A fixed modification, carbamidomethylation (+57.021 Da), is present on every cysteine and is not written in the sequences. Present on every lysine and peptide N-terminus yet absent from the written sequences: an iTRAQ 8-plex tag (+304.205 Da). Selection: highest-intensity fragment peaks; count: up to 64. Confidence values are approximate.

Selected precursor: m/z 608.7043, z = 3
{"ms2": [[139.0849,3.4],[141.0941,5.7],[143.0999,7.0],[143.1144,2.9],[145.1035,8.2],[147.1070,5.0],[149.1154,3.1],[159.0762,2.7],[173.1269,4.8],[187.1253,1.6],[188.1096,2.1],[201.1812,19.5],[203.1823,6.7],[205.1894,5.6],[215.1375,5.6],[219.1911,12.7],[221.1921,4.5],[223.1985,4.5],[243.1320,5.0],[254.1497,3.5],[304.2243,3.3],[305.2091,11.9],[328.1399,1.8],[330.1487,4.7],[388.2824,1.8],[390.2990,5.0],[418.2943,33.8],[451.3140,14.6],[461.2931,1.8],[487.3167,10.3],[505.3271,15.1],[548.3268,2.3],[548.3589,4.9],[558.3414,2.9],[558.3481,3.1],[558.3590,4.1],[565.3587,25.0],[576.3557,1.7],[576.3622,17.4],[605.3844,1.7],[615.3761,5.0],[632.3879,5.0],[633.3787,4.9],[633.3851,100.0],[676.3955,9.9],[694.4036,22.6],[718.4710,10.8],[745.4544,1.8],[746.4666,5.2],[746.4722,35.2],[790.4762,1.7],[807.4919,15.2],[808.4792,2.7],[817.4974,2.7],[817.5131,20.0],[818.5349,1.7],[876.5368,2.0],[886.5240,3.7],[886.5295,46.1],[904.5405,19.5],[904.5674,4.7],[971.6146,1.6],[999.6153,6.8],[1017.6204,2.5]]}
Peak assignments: internal-SA 159.0762, internal-LE-CO 215.1375, internal-LE 243.1320, whole tag 305.2091, a1 390.2990, b1 418.2943, y1 451.3140, b2-H2O 487.3167, b2 505.3271, y2-NH3 548.3268, b3-H2O 558.3590, y2 565.3587, b3 576.3622, b4-H2O 615.3761, b4 633.3851, y3-H2O 676.3955, y3 694.4036, a5 718.4710, b5 746.4722, y4 807.4919, b6 817.5131, a7 876.5368, b7-H2O 886.5295, b7 904.5405, b8-H2O 999.6153, b8 1017.6204
Plausible peptides: {"LSAGIASILENK": "high, 99%"}
Modifications: only the fixed ones
Precursor error: -3.7 ppm
Bonds covered: 11 of 11
Observed mass: 1823.091 Da
Order not shown by the fragments: none

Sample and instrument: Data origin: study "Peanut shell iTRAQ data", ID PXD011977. Biological source: Arachis hypogaea. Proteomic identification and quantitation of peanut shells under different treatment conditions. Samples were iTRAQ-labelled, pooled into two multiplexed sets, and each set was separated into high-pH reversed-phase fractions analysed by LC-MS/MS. Peptides were produced with trypsin as the protease. Data were collected on TripleTOF 5600.